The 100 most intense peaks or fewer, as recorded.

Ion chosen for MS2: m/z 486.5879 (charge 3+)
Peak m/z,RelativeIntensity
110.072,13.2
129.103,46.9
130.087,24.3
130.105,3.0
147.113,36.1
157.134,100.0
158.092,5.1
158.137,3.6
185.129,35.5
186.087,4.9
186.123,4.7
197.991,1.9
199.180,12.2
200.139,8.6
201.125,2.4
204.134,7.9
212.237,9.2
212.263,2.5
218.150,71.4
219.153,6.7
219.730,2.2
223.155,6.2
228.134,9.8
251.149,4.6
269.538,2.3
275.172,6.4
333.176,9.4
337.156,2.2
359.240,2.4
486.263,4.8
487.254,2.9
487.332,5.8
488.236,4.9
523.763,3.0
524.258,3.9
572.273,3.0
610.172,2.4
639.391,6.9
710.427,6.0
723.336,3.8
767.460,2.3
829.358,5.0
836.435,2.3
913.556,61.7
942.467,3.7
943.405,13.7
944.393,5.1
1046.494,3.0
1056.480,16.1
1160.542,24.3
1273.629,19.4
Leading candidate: ALINAGHRYEN[Deamidated]AK [99%]
Modifications: deamidation on N11
Formula: C63H100N20O20
Monoisotopic mass: 1456.7423 Da
Precursor mass error: -0.3 ppm
Matched intensity: 67%
Backbone bonds with an ion: 7 of 12
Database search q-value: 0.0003
Source protein: Dihydrolipoyl dehydrogenase (pdhD, P21880)
Fragment assignments: 147.113 y1, 218.150 y2, 333.176 y3, 488.236 y8^2, 1046.494 y9, 1160.542 y10, 1273.629 y11, 185.129 b2, 129.103 y1-18, 130.087 y1-17, 200.139 y2-18, 201.125 y2-17, 157.134 a2, 158.092 internal-NA-28, 186.087 internal-NA, 228.134 internal-IN, 110.072 Imm-H, 130.105 y1-18 M+1, 158.137 a2 M+1, 219.153 y2 M+1

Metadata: This sample is of Bacillus subtilis subsp. subtilis str. 168 origin. Conditions of this sample: strain: 168. The proteins were cleaved with trypsin. These spectra were measured on Q Exactive.